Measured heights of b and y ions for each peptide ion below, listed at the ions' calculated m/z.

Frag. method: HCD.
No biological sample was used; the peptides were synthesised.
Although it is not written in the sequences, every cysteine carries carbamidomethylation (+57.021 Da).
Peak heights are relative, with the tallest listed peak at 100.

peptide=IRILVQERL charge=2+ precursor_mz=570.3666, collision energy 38
	m/z 132.102, intensità 1 [y(1)]
	m/z 270.192, intensità 6 [b(2)]
	m/z 288.203, intensità 5 [y(2)]
	m/z 383.277, intensità 2 [b(3)]
	m/z 496.361, intensità 5 [b(4)]
	m/z 504.819, intensità 4 [b(8)++]
	m/z 513.825, intensità 100 [y(8)++]
	m/z 545.304, intensità 3 [y(4)]
	m/z 595.429, intensità 9 [b(5)]
	m/z 644.373, intensità 10 [y(5)]
	m/z 723.488, intensità 6 [b(6)]
	m/z 757.457, intensità 17 [y(6)]
	m/z 852.530, intensità 6 [b(7)]
	m/z 870.541, intensità 17 [y(7)]

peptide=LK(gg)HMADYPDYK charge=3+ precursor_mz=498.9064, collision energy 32
	m/z 147.113, intensità 36 [y(1)]
	m/z 261.632, intensità 12 [y(4)++]
	m/z 310.176, intensità 100 [y(2)]
	m/z 343.163, intensità 4 [y(5)++]
	m/z 348.187, intensità 5 [b(5)++]
	m/z 356.229, intensità 6 [b(2)]
	m/z 405.700, intensità 7 [b(6)++]
	m/z 425.203, intensità 10 [y(3)]
	m/z 487.232, intensità 4 [b(7)++]
	m/z 493.288, intensità 21 [b(3)]
	m/z 522.256, intensità 77 [y(4)]
	m/z 570.245, intensità 22 [y(9)++]
	m/z 593.271, intensità 4 [b(9)++]
	m/z 624.329, intensità 5 [b(4)]
	m/z 685.319, intensità 23 [y(5)]
	m/z 695.366, intensità 8 [b(5)]
	m/z 800.346, intensità 22 [y(6)]
	m/z 810.393, intensità 10 [b(6)]
	m/z 871.383, intensità 20 [y(7)]
	m/z 973.456, intensità 12 [b(7)]
	m/z 1002.424, intensità 9 [y(8)]
	m/z 1139.483, intensità 7 [y(9)]

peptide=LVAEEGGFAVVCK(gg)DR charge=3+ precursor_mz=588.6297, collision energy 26
	m/z 175.119, intensità 6 [y(1)]
	m/z 213.160, intensità 40 [b(2)]
	m/z 284.197, intensità 6 [b(3)]
	m/z 290.146, intensità 6 [y(2)]
	m/z 346.661, intensità 6 [y(4)++]
	m/z 396.195, intensità 13 [y(5)++]
	m/z 413.239, intensità 3 [b(4)]
	m/z 445.729, intensità 3 [y(6)++]
	m/z 481.248, intensità 3 [y(7)++]
	m/z 532.284, intensità 12 [y(3)]
	m/z 554.782, intensità 2 [y(8)++]
	m/z 583.293, intensità 5 [y(9)++]
	m/z 611.803, intensità 11 [y(10)++]
	m/z 656.325, intensità 3 [b(7)]
	m/z 676.325, intensità 20 [y(11)++]
	m/z 692.314, intensità 54 [y(4)]
	m/z 740.846, intensità 11 [y(12)++]
	m/z 776.365, intensità 100 [y(13)++]
	m/z 791.383, intensità 66 [y(5)]
	m/z 803.393, intensità 7 [b(8)]
	m/z 825.899, intensità 10 [y(14)++]
	m/z 874.430, intensità 16 [b(9)]
	m/z 890.451, intensità 29 [y(6)]
	m/z 961.488, intensità 24 [y(7)]
	m/z 973.499, intensità 5 [b(10)]
	m/z 1108.557, intensità 5 [y(8)]
	m/z 1165.578, intensità 3 [y(9)]
	m/z 1222.600, intensità 7 [y(10)]
	m/z 1351.642, intensità 2 [y(11)]

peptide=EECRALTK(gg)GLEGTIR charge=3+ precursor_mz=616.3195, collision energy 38
	m/z 175.119, intensità 22 [y(1)]
	m/z 259.092, intensità 3 [b(2)]
	m/z 288.203, intensità 5 [y(2)]
	m/z 389.251, intensità 4 [y(3)]
	m/z 446.272, intensità 54 [y(4)]
	m/z 494.283, intensità 3 [y(8)++]
	m/z 575.224, intensità 8 [b(4)]
	m/z 575.315, intensità 57 [y(5)]
	m/z 646.261, intensità 13 [b(5)]
	m/z 688.399, intensità 24 [y(6)]
	m/z 745.420, intensità 100 [y(7)]
	m/z 759.345, intensità 19 [b(6)]
	m/z 794.933, intensità 14 [y(13)++]
	m/z 860.393, intensità 26 [b(7)]
	m/z 987.558, intensità 14 [y(8)]
	m/z 1088.606, intensità 9 [y(9)]

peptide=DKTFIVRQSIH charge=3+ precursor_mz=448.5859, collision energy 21
	m/z 156.077, intensità 30 [y(1)]
	m/z 244.129, intensità 13 [b(2)]
	m/z 345.177, intensità 4 [b(3)]
	m/z 370.214, intensità 2 [y(6)++]
	m/z 426.756, intensità 5 [y(7)++]
	m/z 500.290, intensità 24 [y(8)++]
	m/z 538.298, intensità 6 [b(9)++]
	m/z 550.814, intensità 100 [y(9)++]
	m/z 594.840, intensità 11 [b(10)++]